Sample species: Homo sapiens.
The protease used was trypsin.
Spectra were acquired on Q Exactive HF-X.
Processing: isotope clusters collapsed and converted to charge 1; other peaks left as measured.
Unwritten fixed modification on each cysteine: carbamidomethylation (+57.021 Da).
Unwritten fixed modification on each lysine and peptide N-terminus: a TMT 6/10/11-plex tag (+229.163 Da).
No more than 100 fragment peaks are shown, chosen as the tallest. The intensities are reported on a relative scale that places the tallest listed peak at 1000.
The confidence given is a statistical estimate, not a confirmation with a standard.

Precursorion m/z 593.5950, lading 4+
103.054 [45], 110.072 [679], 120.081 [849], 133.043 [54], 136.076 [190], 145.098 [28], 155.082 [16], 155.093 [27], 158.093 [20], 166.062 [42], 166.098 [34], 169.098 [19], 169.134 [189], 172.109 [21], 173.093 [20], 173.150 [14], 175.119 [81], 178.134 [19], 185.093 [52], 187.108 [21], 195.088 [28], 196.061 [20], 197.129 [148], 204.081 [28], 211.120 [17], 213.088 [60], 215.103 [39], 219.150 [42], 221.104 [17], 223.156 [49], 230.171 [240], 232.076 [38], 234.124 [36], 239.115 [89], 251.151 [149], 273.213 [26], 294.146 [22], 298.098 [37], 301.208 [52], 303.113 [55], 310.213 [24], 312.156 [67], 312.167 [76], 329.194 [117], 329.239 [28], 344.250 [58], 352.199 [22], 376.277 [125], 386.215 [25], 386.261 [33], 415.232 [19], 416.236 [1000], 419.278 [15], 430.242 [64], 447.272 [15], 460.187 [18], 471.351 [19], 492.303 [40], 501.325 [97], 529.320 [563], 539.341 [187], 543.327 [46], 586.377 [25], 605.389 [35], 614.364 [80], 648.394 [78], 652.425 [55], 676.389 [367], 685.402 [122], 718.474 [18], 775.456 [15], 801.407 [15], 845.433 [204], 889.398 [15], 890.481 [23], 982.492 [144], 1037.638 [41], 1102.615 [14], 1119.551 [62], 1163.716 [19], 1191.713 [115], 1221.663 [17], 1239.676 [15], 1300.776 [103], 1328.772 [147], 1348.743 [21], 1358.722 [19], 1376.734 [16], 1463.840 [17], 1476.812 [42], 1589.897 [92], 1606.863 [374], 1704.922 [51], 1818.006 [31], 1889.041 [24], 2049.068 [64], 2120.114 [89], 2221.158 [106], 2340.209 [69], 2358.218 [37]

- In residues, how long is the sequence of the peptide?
  Residues: 15.

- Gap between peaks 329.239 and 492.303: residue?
  Between the peaks lies a gap of 163.064, matching tyrosine (Y), for which the residue mass is 163.063.

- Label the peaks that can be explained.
  110.07,Imm-H
136.08,Imm-Y
230.17,whole tag
329.24,b1
376.28,y1
492.30,b2
539.34,y2
605.39,b3
652.43,y3
718.47,b4
1037.64,b6
1163.72,a8
1191.71,b8
1300.78,a9
1328.77,b9
1606.86,b11

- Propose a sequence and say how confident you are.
  VYLLYRPGHYDILYK
How sure: firm

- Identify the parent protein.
  Ubiquitin thioesterase OTUB1 (OTUB1, Q96FW1), residues 257 to 271.

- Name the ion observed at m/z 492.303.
  The m/z 492.303 peak is b2, meaning the first 2 residues (VY), charge 1+.

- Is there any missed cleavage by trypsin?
  None were missed.